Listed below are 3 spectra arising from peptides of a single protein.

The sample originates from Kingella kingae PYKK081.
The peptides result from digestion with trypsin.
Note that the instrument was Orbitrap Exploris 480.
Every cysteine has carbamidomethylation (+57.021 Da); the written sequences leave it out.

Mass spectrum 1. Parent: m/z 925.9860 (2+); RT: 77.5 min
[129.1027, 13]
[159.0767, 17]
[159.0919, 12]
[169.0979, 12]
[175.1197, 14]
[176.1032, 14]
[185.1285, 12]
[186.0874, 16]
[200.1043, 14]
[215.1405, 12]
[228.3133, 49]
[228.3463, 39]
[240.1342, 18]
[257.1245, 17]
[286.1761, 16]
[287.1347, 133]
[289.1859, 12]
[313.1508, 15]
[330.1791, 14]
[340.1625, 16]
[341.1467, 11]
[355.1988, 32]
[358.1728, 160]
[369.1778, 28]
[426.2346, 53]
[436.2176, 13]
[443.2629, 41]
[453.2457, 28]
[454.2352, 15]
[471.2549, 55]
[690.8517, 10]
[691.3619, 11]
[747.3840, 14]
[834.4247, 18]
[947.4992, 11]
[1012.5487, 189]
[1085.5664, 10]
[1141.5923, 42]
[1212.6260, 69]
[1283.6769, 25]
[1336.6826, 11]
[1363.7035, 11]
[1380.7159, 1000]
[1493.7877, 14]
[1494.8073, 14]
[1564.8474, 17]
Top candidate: TGQALPAAEPYTVYTIR
Posterior probability: 99%
Annotation: y1+ (175.1197); y8+ (1012.5487); y9+ (1141.5923); y10+ (1212.6260); y11+ (1283.6769); y12+ (1380.7159); y12++ (690.8517); y13+ (1493.7877); y14+ (1564.8474); b2+ (159.0767); b3+ (287.1347); b4+ (358.1728); b5+ (471.2549); y12-NH3+ (1363.7035); b4-H2O+ (340.1625); b4-NH3+ (341.1467); b5-H2O+ (453.2457); b5-NH3+ (454.2352); a4+ (330.1791); a5+ (443.2629); internal PA (169.0979); internal AL (185.1285); internal GQ (186.0874); internal QA (200.1043); internal TI (215.1405); internal PAA (240.1342); internal GQA (257.1245); internal PAAE (369.1778)

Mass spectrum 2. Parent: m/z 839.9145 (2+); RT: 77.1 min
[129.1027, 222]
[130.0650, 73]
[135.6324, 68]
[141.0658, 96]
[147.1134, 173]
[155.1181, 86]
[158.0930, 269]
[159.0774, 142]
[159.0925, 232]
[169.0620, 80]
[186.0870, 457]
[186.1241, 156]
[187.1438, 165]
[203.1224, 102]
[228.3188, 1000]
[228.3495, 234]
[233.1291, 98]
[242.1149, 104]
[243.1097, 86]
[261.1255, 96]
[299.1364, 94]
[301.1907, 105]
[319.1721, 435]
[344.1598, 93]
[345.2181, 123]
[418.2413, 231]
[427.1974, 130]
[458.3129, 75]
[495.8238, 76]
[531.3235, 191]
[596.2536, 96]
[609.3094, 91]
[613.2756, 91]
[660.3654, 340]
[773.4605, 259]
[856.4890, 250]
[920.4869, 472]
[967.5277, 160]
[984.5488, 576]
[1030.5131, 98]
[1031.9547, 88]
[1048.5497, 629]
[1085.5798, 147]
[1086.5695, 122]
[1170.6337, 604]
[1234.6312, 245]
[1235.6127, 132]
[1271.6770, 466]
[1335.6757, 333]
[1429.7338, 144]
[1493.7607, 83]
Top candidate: NAGTTWQM[+15.9949]IELVGSR
Posterior probability: 99%
Annotation: y3+ (319.1721); y4+ (418.2413); y5+ (531.3235); y6+ (660.3654); y7+ (773.4605); y8+ (920.4869); y9+ (1048.5497); y10+ (1234.6312); y11+ (1335.6757); y13+ (1493.7607); b2+ (186.0870); b3+ (243.1097); b4+ (344.1598); y8-CH4SO+ (856.4890); y9-CH4SO+ (984.5488); y10-CH4SO+ (1170.6337); y10-NH3++ (609.3094); y11-CH4SO+ (1271.6770); b2-NH3+ (169.0620); b5-H2O+ (427.1974); b6-H2O+ (613.2756); a2+ (158.0930); internal GT-H2O (141.0658); internal GT (159.0774); internal M[+15.9949]I (261.1255); imm W (159.0925)

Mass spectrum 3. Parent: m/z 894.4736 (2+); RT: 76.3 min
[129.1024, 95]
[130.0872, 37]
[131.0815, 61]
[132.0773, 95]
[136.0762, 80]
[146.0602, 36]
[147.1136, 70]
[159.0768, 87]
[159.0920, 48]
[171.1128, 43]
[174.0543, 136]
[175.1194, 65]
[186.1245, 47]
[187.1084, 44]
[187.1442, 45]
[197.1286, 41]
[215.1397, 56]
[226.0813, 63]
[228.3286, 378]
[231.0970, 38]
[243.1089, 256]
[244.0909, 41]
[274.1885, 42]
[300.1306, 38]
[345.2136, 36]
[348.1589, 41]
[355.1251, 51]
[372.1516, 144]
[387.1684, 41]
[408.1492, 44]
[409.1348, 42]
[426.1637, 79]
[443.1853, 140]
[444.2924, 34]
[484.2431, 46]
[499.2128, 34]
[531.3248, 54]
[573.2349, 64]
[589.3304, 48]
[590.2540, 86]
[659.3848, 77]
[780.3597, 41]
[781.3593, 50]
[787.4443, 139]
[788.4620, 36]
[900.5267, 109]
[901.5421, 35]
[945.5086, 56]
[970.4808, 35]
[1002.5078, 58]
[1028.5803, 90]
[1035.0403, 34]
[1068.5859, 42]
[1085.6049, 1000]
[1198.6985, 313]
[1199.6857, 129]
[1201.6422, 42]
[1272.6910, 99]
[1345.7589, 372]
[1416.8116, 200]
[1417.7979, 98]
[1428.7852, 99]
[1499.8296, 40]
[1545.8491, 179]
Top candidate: NQEAFIGQLQQSAVVR
Posterior probability: 99%
Annotation: y1+ (175.1194); y2+ (274.1885); y4+ (444.2924); y5+ (531.3248); y6+ (659.3848); y7+ (787.4443); y8+ (900.5267); y9+ (1028.5803); y10+ (1085.6049); y11+ (1198.6985); y12+ (1345.7589); y13+ (1416.8116); y14+ (1545.8491); b2+ (243.1089); b3+ (372.1516); b4+ (443.1853); b5+ (590.2540); y10-NH3+ (1068.5859); b2-NH3+ (226.0813); b3-NH3+ (355.1251); b4-NH3+ (426.1637); b5-NH3+ (573.2349); internal SA-CO (131.0815); internal SA (159.0768); internal IG (171.1128)

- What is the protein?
  Peptidyl-prolyl cis-trans isomerase SurA (NCTC10529_00212, A0AAX2J157).

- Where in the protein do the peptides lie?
  TGQALPAAEPYTVYTIR (166-182), NAGTTWQMIELVGSR (262-276), NQEAFIGQLQQSAVVR (301-316).

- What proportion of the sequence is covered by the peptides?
  Coverage = 48/318 residues = 15%.